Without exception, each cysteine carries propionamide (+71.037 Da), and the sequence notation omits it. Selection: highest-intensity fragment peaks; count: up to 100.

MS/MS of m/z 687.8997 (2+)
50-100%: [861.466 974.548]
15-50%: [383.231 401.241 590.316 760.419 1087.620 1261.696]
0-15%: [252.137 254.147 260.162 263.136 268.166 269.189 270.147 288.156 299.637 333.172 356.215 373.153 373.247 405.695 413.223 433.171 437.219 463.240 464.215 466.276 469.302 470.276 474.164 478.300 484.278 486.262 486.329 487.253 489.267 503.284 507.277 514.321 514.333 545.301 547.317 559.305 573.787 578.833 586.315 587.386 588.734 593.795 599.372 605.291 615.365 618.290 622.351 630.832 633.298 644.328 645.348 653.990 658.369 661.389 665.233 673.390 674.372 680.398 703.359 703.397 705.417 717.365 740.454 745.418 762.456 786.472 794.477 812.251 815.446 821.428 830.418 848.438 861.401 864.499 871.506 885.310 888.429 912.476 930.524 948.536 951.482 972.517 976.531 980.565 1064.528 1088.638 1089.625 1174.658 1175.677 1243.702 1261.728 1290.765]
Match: ISSLITGLSGLDAK (prob. 0.99)
Modified residues: none
Molecular formula: C60H107N15O21
Error: +6.0 ppm
Explained intensity: 55%
Cleavages seen: 10 of 13
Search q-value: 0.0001
Protein match: Excitatory amino acid transporter 2 (SLC1A2, P43004)
Protein's organism: Homo sapiens
Neutral mass: 1373.785 Da
Residues the ladder does not order: G10-L11, D12-K14
Annotated peaks:
- y(9), 861.466
- y(10), 974.548
- y(8), 760.419
- y(6), 590.316
- b(4)-H2O, 383.231
- b(4), 401.241
- y(11), 1087.620
- y(13), 1261.696
- b(3)-H2O, 270.147
- y(12), 1174.658
- y(5), 503.284
- y(7), 703.397
- y(3), 333.172
- b(5), 514.321
- y(12)-H2O^2, 578.833
- b(3), 288.156
- y(13)-H2O^2, 622.351
- a(5), 486.329
- a(3), 260.162
- y(5)-NH3, 486.262
- b(6), 615.365
- y(13)-H2O, 1243.702

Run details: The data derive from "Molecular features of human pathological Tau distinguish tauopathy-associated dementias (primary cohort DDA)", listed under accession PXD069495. Sampled organism(s): Homo sapiens. Conditions of this sample: material: cerebral cortex; clinical group: Alzheimer disease; extract: sarkosyl-insoluble fraction. For digestion, trypsin was used. Acquisition was done on timsTOF Pro.